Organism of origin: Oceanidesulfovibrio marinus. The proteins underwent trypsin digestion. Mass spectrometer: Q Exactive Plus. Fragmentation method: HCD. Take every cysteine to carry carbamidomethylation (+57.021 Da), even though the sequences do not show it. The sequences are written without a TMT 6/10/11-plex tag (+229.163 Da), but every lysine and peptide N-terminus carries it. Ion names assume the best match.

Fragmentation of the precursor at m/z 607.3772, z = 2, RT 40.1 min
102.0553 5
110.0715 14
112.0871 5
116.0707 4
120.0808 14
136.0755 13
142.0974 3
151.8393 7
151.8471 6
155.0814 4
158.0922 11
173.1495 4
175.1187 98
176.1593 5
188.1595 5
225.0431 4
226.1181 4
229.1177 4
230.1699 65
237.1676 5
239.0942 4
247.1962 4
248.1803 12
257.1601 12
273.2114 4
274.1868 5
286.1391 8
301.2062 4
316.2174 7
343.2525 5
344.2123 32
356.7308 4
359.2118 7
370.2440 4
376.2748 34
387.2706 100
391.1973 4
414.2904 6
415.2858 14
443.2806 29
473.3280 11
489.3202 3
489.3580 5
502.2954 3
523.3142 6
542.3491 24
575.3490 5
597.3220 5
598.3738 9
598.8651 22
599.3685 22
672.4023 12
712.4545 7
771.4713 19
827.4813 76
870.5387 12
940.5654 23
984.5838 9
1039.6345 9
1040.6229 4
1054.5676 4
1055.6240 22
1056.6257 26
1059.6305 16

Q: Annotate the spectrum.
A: 175.1187 [y1 +R]; 274.1868 [y2 +V]; 387.2706 [y3 +L]; 502.2954 [y4 +D]; 672.4023 [y6 +GL]; 771.4713 [y7 +V]; 870.5387 [y8 +V]; 344.2123 [b1 +N]; 443.2806 [b2 +V]; 542.3491 [b3 +V]; 599.3685 [b4 +G]; 712.4545 [b5 +L]; 827.4813 [b6 +D]; 940.5654 [b7 +L]; 1039.6345 [b8 +V]; 158.0922 [y1-17]; 257.1601 [y2-17]; 370.2440 [y3-17]; 316.2174 [a1]; 415.2858 [a2]; 598.3738 [p-18(2+)]; 598.8651 [p-17(2+)]; 229.1177 [internal LD]; 286.1391 [internal GLD]; 112.0871 [R-17 immonium]; 230.1699 [tag ion]

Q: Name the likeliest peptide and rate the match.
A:
  NVVGLDLVR (prob. 0.99)